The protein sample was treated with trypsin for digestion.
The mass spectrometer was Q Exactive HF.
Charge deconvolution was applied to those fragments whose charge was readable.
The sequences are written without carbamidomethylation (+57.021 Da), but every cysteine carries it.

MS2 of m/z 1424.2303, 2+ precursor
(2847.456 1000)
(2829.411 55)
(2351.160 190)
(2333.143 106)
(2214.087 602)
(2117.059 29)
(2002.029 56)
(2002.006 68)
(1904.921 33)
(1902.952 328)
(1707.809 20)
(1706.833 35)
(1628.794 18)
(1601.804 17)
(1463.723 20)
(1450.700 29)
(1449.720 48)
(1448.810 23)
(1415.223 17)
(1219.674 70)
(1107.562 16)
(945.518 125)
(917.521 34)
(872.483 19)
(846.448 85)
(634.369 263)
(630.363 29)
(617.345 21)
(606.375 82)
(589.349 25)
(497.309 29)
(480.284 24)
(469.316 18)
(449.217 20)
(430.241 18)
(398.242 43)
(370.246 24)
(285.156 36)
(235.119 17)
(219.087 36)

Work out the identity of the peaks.
235.119  int. HP
285.156  b_3
370.246  a_4
398.242  b_4
430.241  y_4
449.217  int. VHPD
469.316  a_5
480.284  b_5-NH3
497.309  b_5
606.375  a_6
617.345  b_6-NH3
630.363  y_6
634.369  b_6
846.448  b_8
872.483  y_8
917.521  a_9
945.518  b_9
1107.562  y_21^2
1219.674  y_11
1415.223  parent-H2O^2
1463.723  y_13
1628.794  b_16
1706.833  y_16
1902.952  y_18
2002.006  y_19
2117.059  y_20
2214.087  y_21
2333.143  y_22-H2O
2351.160  y_22
2847.456  parent

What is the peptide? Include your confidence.
1. LGNLVHPDVPVGGEEDFTVLETVGTPR, 99%

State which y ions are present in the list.
y4, y6, y8, y11, y13, y16, y18, y19, y20, y21 and y22.

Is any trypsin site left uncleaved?
No site was missed.